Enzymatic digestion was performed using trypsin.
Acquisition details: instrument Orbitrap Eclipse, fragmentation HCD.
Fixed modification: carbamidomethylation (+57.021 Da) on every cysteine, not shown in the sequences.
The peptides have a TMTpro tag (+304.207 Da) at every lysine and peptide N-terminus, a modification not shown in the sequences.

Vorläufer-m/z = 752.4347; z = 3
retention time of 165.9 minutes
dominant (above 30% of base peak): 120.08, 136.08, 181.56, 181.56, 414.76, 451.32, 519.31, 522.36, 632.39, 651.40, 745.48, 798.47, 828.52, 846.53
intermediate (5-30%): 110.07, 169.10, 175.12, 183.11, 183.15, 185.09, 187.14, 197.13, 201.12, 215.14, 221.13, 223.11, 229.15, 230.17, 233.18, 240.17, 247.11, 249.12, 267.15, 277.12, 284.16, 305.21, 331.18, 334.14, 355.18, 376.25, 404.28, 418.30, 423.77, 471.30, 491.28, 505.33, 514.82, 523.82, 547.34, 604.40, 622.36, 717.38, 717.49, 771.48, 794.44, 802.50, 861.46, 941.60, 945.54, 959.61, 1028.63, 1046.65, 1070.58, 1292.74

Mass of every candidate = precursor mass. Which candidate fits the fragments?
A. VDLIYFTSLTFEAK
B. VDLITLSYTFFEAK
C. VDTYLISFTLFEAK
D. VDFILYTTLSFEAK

It is B, VDLITLSYTFFEAK.

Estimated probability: 99%
Fragment ions: 120.08 [imm(F)] | 136.08 [imm(Y)] | 183.11 [int LS-H2O] | 187.14 [int IT-CO] | 197.13 [int IT-H2O] | 201.12 [int LS] | 215.14 [int IT] | 221.13 [int TF-CO] | 249.12 [int TF] | 277.12 [int FE] | 305.21 [cleaved tag] | 404.28 [b_1+] | 451.32 [y_1+] | 505.33 [y_2-NH3+] | 519.31 [b_2+] | 522.36 [y_2+] | 604.40 [a_3+] | 632.39 [b_3+] | 651.40 [y_3+] | 717.49 [a_4+] | 745.48 [b_4+] | 798.47 [y_4+] | 828.52 [b_5-H2O+] | 846.53 [b_5+] | 941.60 [b_6-H2O+] | 945.54 [y_5+] | 959.61 [b_6+] | 1028.63 [b_7-H2O+] | 1046.65 [b_7+] | 1292.74 [b_9-H2O+]